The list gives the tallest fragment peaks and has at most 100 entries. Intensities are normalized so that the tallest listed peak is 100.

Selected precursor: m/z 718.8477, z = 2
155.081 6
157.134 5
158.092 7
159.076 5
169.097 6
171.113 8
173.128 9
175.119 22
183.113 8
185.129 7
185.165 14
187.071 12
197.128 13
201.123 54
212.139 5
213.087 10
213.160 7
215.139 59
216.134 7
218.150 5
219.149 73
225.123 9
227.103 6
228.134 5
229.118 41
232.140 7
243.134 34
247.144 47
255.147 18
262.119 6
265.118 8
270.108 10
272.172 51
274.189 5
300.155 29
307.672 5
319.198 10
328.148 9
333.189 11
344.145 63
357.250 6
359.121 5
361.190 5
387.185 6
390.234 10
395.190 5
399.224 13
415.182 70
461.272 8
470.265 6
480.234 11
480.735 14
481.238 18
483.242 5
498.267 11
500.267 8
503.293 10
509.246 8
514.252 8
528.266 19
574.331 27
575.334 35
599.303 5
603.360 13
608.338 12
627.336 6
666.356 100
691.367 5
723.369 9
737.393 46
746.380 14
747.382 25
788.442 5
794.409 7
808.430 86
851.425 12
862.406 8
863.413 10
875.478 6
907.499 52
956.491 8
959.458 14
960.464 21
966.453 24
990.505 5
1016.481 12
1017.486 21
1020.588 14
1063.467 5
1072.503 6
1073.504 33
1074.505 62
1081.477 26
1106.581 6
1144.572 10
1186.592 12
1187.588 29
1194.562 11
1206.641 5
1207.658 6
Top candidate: ELLDN(+0.98)GADFAATAK [0.99]
Mods: deamidation on N5
Molecular formula: C62H97N15O24
Calculated monoisotopic mass: 1435.6831 Da
Error: -1.6 ppm
Bond coverage: 11 of 13
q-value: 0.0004
Protein match: Parvulin-like PPIase (SPO0058, Q5LWL7)
Protein positions: 149-162
Measured neutral mass: 1435.681 Da
Residues the ladder does not order: E1-L2, A13-K14
Ions assigned: y(2)-NH3 = 201.123 | a(2) = 215.139 | y(2) = 218.150 | b(2)-H2O = 225.123 | b(2) = 243.134 | y(3) = 319.198 | y(4) = 390.234 | y(5) = 461.272 | y(6) = 608.338 | y(7) = 723.369 | y(8) = 794.409 | y(9) = 851.425 | y(10) = 966.453 | y(11)-H2O = 1063.467 | y(11) = 1081.477 | y(12) = 1194.562

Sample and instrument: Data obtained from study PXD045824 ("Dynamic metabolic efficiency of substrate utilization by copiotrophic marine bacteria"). Organisms in this study: Alteromonas macleodii and Ruegeria pomeroyi DSS-3. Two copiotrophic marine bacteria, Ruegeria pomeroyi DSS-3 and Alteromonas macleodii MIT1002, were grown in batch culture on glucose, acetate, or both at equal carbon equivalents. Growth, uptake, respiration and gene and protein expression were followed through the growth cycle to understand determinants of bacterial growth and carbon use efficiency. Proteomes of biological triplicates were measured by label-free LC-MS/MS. Peptides were produced with trypsin as the protease. Which instrument? Orbitrap Fusion.